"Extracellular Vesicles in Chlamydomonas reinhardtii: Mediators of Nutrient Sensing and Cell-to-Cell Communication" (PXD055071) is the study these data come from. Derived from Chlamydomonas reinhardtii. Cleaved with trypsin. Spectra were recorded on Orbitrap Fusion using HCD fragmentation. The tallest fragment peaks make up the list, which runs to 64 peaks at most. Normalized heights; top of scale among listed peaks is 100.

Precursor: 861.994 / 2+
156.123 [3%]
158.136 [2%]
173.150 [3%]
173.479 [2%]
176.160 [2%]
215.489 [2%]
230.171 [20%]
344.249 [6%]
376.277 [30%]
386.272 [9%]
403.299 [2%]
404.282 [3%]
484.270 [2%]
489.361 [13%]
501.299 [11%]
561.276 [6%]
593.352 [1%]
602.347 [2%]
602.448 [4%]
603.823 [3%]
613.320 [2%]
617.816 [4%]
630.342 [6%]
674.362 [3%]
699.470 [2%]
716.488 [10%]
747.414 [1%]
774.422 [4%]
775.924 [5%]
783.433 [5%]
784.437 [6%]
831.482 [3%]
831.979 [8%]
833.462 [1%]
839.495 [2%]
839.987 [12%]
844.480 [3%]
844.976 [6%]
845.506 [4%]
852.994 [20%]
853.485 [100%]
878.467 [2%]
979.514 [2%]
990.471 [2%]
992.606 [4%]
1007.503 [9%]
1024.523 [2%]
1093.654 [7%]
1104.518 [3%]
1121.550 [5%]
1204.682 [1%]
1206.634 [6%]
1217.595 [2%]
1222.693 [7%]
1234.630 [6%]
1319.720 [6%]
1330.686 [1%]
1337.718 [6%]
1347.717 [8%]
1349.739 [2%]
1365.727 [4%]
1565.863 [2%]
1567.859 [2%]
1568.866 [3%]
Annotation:
  376.28 y1
  489.36 y2
  602.45 y3
  716.49 y4
  992.61 y6
  1093.65 y7
  1222.69 y8
  1337.72 y9
  386.27 b1
  501.30 b2
  630.34 b3
  878.47 b5
  1007.50 b6
  1121.55 b7
  561.28 b7++
  1234.63 b8
  617.82 b8++
  1347.72 b9
  674.36 b9++
  1204.68 y8-H2O
  1319.72 y9-H2O
  484.27 b2-NH3
  613.32 b3-NH3
  990.47 b6-NH3
  1104.52 b7-NH3
  1217.60 b8-NH3
  1330.69 b9-NH3
  602.35 a3
  979.51 a6
  1206.63 a8
  852.99 parent-H2O++
  853.49 parent-NH3++
  230.17 tag ion
Best hit: [+229.1629]-RDETFENIIK[+229.1629] [almost certain]
PTMs: a TMT 6/10/11-plex tag on the N-terminus and a TMT 6/10/11-plex tag on K10
Theoretical neutral mass: 1721.9718 Da
Share of listed intensity explained: 76%
Bond coverage: 9 of 9
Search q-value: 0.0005
Protein match: Phototropin (PHOT, Q8LPD9)
Protein positions: 657-666
Species: Chlamydomonas reinhardtii
Precursor neutral mass: 1721.973 Da
Residues whose order the peaks leave open: none